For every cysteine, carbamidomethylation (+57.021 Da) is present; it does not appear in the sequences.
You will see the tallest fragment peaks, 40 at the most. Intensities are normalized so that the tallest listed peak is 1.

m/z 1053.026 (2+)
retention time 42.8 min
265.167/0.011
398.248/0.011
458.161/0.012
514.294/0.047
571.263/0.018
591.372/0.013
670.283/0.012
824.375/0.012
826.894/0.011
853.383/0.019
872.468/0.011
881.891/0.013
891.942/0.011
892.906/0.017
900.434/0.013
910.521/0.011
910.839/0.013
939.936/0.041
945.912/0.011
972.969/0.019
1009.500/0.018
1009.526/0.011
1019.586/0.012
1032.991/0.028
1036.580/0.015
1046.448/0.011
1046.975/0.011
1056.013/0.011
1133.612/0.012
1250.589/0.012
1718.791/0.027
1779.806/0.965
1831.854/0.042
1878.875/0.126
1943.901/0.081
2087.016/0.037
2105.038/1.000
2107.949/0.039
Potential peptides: {"LLVPPAWQNNPDMDPELR": 0.90}
Elemental formula: C94H145N25O28S; Intensity explained: 80%; Protein: Glutamate synthase [NADPH] large chain (gltB, P09831); Precursor neutral mass: 2104.037 Da; Residues the ladder does not order: P4-N9, P11-D14, P15-R18
Identified fragments:
265.167/0.011 none
398.248/0.011 none
458.161/0.012 none
514.294/0.047 y_4
571.263/0.018 none
591.372/0.013 none
670.283/0.012 none
824.375/0.012 none
826.894/0.011 none
853.383/0.019 none
872.468/0.011 none
881.891/0.013 y_15-NH3(2+)
891.942/0.011 none
892.906/0.017 none
900.434/0.013 none
910.521/0.011 none
910.839/0.013 none
939.936/0.041 y_16(2+)
945.912/0.011 none
972.969/0.019 none
1009.500/0.018 none
1009.526/0.011 none
1019.586/0.012 b_9
1032.991/0.028 none
1036.580/0.015 none
1046.448/0.011 none
1046.975/0.011 none
1056.013/0.011 none
1133.612/0.012 b_10
1250.589/0.012 none
1718.791/0.027 none
1779.806/0.965 y_15
1831.854/0.042 none
1878.875/0.126 y_16
1943.901/0.081 none
2087.016/0.037 none
2105.038/1.000 precursor
2107.949/0.039 none

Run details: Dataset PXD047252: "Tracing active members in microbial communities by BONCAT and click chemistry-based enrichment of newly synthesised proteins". Species in the dataset: Saccharomyces cerevisiae and Escherichia coli str. K-12 substr. W3110. Recorded for this sample: extract: newly synthesised protein eluate (amino acid-blocked streptavidin beads). Protein digestion was performed with trypsin. Measured on Bruker Daltonics timsTOF series.